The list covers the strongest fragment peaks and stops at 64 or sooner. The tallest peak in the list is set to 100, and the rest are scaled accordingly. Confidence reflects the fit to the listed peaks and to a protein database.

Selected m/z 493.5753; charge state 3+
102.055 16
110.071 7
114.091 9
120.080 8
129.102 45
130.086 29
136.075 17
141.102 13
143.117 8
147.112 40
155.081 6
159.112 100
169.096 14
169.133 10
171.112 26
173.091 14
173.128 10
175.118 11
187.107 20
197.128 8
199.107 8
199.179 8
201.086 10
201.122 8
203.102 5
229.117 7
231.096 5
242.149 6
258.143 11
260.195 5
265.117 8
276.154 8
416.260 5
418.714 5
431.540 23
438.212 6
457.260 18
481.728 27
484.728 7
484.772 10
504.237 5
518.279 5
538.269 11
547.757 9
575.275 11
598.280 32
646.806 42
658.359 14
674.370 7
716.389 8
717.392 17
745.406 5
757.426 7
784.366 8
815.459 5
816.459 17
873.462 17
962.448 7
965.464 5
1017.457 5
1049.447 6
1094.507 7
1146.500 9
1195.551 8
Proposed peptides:
  SVPTEEARDFAEK (prob. 99%)
Theoretical neutral mass: 1477.7049 Da
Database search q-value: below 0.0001
Organism: Sparus aurata
Fragment assignments: 102.055 (immonium E), 120.080 (immonium F), 129.102 (y1-H2O), 130.086 (y1-NH3), 147.112 (y1), 159.112 (a2), 169.096 (b2-H2O), 187.107 (b2), 258.143 (y2-H2O), 276.154 (y2), 418.714 (y7^2), 431.540 (y11^3), 547.757 (y9^2), 598.280 (y10^2), 646.806 (y11^2), 965.464 (y8), 1094.507 (y9), 1195.551 (y10)

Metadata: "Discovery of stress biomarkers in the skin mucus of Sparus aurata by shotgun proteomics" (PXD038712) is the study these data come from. organism=Sparus aurata. Recorded for this sample: material: skin mucus; treatment: hypoxia. Protease: trypsin. Acquired on Q Exactive.